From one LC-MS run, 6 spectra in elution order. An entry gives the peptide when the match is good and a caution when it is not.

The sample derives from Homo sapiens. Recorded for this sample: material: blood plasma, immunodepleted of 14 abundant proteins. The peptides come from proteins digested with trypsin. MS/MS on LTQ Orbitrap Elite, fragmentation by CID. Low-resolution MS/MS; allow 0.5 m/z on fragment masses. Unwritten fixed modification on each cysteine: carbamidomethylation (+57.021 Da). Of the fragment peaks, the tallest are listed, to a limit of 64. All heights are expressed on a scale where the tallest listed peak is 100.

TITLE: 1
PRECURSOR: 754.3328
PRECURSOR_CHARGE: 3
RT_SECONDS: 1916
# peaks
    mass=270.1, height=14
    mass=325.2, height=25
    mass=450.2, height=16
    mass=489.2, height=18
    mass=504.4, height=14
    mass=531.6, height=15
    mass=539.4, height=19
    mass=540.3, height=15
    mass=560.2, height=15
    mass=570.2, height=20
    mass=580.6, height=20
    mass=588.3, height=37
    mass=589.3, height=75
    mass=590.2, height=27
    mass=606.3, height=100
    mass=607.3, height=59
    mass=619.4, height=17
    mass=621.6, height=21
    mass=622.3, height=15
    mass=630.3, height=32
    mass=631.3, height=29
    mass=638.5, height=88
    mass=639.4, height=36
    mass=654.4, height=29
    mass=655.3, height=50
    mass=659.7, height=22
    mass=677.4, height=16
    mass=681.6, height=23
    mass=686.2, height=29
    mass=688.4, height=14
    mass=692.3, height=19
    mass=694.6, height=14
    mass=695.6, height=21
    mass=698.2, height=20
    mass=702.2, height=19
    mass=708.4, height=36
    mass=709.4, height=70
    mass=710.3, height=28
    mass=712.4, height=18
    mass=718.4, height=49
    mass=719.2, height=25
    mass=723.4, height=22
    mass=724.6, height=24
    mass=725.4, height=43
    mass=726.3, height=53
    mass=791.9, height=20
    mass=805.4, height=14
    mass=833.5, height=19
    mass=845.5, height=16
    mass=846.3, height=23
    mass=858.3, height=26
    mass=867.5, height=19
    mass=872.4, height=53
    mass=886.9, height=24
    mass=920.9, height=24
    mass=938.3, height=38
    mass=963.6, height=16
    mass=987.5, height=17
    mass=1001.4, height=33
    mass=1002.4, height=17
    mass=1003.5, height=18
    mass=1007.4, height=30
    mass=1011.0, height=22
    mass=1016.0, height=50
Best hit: TKEEYGHSEVVEYYCNPR picked at isotope +1 (80%)
Measured neutral mass: 2259.977 Da (M+1 peak)
Fragment matches: 630.3 (b11 2+), 692.3 (y5-NH3), 708.4 (b6 or y11 2+), 709.4 (y5), 710.3 (y5 iso1), 805.4 (y13 2+), 845.5 (b7), 858.3 (b14 2+), 872.4 (y6), 886.9 (y14 2+), 938.3 (b15 2+), 1001.4 (y7), 1002.4 (y7 iso1), 1016.0 (y16 2+)

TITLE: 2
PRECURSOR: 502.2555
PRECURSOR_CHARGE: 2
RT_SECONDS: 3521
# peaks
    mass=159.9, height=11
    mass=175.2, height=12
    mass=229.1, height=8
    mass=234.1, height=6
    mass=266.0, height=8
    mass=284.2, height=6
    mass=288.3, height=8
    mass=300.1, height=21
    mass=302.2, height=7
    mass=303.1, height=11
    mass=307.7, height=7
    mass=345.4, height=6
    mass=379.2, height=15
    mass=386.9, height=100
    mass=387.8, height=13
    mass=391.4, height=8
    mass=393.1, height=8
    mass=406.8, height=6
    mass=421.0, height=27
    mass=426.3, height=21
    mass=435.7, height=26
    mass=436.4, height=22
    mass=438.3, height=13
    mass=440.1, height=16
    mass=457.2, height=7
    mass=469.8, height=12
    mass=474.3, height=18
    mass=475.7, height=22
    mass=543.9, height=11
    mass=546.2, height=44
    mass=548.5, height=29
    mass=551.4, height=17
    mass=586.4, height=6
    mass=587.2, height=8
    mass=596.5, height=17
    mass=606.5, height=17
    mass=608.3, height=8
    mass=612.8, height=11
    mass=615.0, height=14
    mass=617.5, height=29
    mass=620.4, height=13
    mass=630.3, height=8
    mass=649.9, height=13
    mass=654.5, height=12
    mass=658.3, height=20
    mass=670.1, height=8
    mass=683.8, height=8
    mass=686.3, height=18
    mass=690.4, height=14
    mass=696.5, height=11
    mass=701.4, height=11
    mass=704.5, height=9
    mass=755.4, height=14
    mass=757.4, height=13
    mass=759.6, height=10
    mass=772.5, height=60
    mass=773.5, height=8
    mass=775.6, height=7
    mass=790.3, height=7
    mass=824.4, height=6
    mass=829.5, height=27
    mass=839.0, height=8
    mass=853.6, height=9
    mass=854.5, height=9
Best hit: [Formyl]-ISASAEELR (90%)
Monoisotopic mass: 1002.4982 Da
Bond coverage: 7 of 8
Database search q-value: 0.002
Protein match: Apolipoprotein A-IV (APOA4, P06727)
Organism: Homo sapiens
Measured neutral mass: 1002.496 Da
Fragment matches: 175.2 (y1), 229.1 (b2), 288.3 (y2), 300.1 (b3), 386.9 (b4), 387.8 (b4 iso1), 440.1 (b5-H2O), 546.2 (y4), 587.2 (b6), 617.5 (y5), 686.3 (y6-H2O), 704.5 (y6), 829.5 (b8)

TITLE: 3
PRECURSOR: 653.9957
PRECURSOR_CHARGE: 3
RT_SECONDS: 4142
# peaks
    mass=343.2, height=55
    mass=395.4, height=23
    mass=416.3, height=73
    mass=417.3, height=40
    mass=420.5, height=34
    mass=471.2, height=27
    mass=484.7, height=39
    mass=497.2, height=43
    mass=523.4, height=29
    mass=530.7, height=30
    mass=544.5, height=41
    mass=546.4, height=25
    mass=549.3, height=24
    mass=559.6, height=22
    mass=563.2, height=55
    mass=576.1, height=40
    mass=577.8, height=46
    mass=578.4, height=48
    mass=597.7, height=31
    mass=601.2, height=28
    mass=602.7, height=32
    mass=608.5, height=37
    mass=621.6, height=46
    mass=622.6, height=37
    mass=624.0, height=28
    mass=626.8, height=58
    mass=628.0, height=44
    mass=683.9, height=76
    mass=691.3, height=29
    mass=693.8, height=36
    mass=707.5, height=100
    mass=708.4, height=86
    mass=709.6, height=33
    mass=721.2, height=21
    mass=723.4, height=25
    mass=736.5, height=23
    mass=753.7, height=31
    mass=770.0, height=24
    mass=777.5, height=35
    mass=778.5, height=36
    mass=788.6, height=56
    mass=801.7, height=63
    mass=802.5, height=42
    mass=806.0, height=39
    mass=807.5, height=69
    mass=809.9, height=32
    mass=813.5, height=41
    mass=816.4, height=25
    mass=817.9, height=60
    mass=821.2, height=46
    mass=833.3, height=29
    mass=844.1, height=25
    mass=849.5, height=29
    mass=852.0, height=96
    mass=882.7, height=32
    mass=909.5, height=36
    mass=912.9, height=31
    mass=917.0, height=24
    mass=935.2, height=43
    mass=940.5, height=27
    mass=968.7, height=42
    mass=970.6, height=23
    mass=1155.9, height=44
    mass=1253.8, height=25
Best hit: [Formyl]-RNLQNNAEWVYQGAIR (35%)
Measured neutral mass: 1958.965 Da
Fragment matches: 395.4 (b3-NH3), 416.3 (y4), 420.5 (b7 2+), 484.7 (b8 2+), 497.2 (y8 2+), 523.4 (b4-NH3), 544.5 (y5), 577.8 (b9 2+), 707.5 (y6), 788.6 (y7-H2O), 801.7 (b13 2+), 968.7 (b8), 1253.8 (b10)

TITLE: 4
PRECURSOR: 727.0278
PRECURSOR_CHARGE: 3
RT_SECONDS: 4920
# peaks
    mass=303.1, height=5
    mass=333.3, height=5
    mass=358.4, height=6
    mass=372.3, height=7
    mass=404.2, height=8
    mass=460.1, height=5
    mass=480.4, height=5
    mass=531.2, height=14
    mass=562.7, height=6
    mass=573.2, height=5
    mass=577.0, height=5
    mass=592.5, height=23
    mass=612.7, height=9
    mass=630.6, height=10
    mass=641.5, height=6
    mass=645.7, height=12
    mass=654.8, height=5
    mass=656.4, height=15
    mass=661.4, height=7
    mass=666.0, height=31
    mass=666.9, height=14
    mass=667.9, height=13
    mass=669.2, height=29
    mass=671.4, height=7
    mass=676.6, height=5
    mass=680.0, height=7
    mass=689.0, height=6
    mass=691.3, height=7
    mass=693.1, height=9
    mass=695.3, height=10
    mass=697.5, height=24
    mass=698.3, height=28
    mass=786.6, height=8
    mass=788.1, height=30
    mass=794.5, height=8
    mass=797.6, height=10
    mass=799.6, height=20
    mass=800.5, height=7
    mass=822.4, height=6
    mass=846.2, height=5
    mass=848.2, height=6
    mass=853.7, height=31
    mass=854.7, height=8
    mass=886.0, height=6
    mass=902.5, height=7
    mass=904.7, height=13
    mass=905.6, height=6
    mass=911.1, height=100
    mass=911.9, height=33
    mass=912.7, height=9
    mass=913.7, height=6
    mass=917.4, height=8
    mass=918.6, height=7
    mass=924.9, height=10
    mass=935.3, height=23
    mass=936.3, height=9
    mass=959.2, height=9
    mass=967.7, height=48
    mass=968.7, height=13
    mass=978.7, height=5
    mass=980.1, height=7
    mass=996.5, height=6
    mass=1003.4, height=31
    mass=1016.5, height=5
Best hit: SSALDMEN[Deamidated]FRTEVNVLPGAK (90%)
Monoisotopic mass: 2178.0627 Da
Bond coverage: 10 of 19
Protein match: Inter-alpha-trypsin inhibitor heavy chain H2 (ITIH2, P19823)
Organism: Homo sapiens
Measured neutral mass: 2178.062 Da
Fragment matches: 372.3 (y4), 577.0 (b10 2+), 592.5 (y11 2+), 666.0 (y12 2+), 669.2 (y18 3+), 698.3 (y7 or y19 3+), 788.1 (y14 2+), 797.6 (y8), 853.7 (y15 2+), 904.7 (b16 2+), 911.1 (y16 2+), 967.7 (y17 2+), 996.5 (b9), 1003.4 (y18 2+)

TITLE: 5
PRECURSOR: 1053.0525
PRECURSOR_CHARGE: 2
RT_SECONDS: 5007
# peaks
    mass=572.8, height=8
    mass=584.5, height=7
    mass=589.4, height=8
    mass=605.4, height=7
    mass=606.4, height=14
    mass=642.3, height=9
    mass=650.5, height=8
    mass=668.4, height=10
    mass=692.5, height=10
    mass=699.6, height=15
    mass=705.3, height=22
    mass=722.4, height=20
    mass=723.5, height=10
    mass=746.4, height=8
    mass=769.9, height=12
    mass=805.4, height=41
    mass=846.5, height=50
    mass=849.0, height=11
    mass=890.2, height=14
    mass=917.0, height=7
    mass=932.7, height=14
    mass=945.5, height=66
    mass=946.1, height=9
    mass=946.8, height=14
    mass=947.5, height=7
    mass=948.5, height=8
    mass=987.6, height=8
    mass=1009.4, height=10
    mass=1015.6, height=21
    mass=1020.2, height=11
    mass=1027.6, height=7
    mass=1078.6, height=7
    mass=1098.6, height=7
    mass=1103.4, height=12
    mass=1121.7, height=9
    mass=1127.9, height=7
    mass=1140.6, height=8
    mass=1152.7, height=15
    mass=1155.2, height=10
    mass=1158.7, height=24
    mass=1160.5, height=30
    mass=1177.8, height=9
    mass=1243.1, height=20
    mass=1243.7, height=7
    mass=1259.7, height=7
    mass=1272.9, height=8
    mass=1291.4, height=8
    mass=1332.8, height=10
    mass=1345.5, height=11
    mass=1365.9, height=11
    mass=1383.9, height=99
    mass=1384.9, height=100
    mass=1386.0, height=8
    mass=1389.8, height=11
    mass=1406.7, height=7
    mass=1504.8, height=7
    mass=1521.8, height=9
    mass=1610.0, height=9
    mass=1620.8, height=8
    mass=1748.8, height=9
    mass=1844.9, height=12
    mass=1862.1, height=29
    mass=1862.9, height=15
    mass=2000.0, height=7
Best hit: VVNN[Ammonia-loss]SPQPQNVVFDVQIPK (35%) or VVN[Ammonia-loss]NSPQPQNVVFDVQIPK (35%)
The doubt is over which residue is modified.
Measured neutral mass: 2104.090 Da
Fragment matches (top candidate): 584.5 (y5), 692.5 (y12 2+), 699.6 (y6), 705.3 (b7-NH3), 722.4 (b7), 723.5 (b7 iso1), 805.4 (y14 2+), 846.5 (y7), 945.5 (y8), 947.5 (b9), 1027.6 (y9-NH3), 1140.6 (y10-H2O), 1158.7 (y10), 1160.5 (b11), 1259.7 (b12), 1365.9 (y12-H2O), 1383.9 (y12), 1384.9 (y12 iso1), 1389.8 (b13-NH3), 1406.7 (b13), 1504.8 (b14-NH3), 1521.8 (b14), 1620.8 (b15), 1748.8 (b16), 1844.9 (b17-NH3), 1862.1 (b17), 1862.9 (b17 iso1)

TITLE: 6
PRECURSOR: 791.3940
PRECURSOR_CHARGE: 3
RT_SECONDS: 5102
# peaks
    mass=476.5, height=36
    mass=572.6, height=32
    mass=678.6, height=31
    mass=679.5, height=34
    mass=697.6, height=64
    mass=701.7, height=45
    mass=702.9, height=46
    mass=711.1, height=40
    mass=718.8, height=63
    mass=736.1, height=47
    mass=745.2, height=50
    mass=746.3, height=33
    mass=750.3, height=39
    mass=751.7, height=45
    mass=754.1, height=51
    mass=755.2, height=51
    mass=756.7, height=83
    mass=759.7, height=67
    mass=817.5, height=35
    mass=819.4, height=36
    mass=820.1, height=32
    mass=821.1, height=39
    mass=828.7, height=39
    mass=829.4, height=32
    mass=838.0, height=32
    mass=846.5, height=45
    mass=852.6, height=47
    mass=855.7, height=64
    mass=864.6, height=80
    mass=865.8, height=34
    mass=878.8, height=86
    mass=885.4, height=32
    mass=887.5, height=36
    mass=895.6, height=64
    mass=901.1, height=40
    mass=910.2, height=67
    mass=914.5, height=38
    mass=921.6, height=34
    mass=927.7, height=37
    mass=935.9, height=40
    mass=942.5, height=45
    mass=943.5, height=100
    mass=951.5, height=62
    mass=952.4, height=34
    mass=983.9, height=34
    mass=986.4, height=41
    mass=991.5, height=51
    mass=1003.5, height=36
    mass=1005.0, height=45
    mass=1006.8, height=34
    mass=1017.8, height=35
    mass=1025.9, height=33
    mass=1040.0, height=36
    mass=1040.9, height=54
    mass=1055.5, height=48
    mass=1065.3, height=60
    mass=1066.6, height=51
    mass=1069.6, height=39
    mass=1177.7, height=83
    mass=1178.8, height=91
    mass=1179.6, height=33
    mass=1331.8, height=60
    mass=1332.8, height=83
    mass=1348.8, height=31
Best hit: unidentified
Measured neutral mass: 2371.160 Da